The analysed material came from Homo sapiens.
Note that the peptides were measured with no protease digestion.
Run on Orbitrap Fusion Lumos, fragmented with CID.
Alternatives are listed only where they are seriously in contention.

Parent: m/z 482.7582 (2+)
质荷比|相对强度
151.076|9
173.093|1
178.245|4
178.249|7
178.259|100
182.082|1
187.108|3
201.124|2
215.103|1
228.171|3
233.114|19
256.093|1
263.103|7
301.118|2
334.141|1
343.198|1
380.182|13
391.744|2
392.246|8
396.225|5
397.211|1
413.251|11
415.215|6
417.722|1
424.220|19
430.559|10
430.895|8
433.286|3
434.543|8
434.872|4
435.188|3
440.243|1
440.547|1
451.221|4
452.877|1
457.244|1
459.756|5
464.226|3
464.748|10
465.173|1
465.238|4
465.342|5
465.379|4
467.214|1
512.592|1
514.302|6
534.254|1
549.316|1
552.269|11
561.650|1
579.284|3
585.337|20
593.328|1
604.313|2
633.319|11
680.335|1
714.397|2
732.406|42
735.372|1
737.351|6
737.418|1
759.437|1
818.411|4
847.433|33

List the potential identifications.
{"KVGQTAFDV": "almost certain"}

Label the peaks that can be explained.
173.093 [int. TA] | 215.103 [y2-H2O] | 228.171 [b2] | 233.114 [y2] | 263.103 [int. FD] | 334.141 [int. AFD] | 380.182 [y3] | 396.225 [b4-NH3] | 413.251 [b4] | 415.215 [b8-H2O^2] | 424.220 [b8^2] | 435.188 [int. TAFD] | 451.221 [y4] | 514.302 [b5] | 534.254 [y5-H2O] | 552.269 [y5] | 585.337 [b6] | 680.335 [y6] | 714.397 [b7-H2O] | 732.406 [b7] | 737.351 [y7] | 818.411 [y8-H2O] | 847.433 [b8]

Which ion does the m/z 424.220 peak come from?
The peak at m/z 424.220 is assigned to b8^2, which represents the first 8 residues (KVGQTAFD), charge 2+.